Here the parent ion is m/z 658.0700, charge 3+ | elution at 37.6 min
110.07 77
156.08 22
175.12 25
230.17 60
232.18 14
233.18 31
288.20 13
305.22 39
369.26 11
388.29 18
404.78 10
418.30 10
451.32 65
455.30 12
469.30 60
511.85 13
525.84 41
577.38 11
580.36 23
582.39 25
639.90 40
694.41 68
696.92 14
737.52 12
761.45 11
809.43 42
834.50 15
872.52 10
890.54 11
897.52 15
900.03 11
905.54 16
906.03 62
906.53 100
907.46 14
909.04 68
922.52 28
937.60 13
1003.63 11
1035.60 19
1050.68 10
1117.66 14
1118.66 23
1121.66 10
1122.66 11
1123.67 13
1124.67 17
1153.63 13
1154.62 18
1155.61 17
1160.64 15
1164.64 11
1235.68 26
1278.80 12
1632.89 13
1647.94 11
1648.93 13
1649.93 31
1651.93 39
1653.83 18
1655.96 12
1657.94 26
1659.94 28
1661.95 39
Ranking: {"[+304.2071]-K[+304.2071]AELLDNEK[+304.2071]": "strong, 90%"}
PTMs: a TMTpro tag on the N-terminus, a TMTpro tag on K1 and a TMTpro tag on K9
Share of listed intensity explained: 36%
Precursor neutral mass: 1971.188 Da
Order taken from the database: none
Peak assignments:
110.07 77 n/a
156.08 22 n/a
175.12 25 n/a
230.17 60 n/a
232.18 14 n/a
233.18 31 n/a
288.20 13 n/a
305.22 39 whole tag
369.26 11 b1(2+)
388.29 18 n/a
404.78 10 b2(2+)
418.30 10 n/a
451.32 65 y1
455.30 12 n/a
469.30 60 b3(2+)
511.85 13 n/a
525.84 41 b4(2+)
577.38 11 n/a
580.36 23 y2
582.39 25 b5(2+)
639.90 40 b6(2+)
694.41 68 y3
696.92 14 b7(2+)
737.52 12 b1
761.45 11 b8(2+)
809.43 42 y4
834.50 15 n/a
872.52 10 n/a
890.54 11 n/a
897.52 15 n/a
900.03 11 n/a
905.54 16 n/a
906.03 62 n/a
906.53 100 n/a
907.46 14 n/a
909.04 68 n/a
922.52 28 y5
937.60 13 b3
1003.63 11 n/a
1035.60 19 y6
1050.68 10 b4
1117.66 14 n/a
1118.66 23 n/a
1121.66 10 n/a
1122.66 11 n/a
1123.67 13 n/a
1124.67 17 n/a
1153.63 13 n/a
1154.62 18 n/a
1155.61 17 n/a
1160.64 15 n/a
1164.64 11 y7
1235.68 26 y8
1278.80 12 b6
1632.89 13 n/a
1647.94 11 n/a
1648.93 13 n/a
1649.93 31 n/a
1651.93 39 n/a
1653.83 18 n/a
1655.96 12 n/a
1657.94 26 n/a
1659.94 28 n/a
1661.95 39 n/a

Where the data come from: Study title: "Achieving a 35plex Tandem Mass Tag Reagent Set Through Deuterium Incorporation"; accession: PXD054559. This one is from Homo sapiens. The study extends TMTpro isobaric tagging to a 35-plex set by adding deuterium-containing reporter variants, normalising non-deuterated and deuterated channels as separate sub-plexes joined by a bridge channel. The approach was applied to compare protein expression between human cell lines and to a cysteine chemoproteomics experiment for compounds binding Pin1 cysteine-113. Sample details: material: cells. Protease for the digest: trypsin. Fragmentation type: HCD.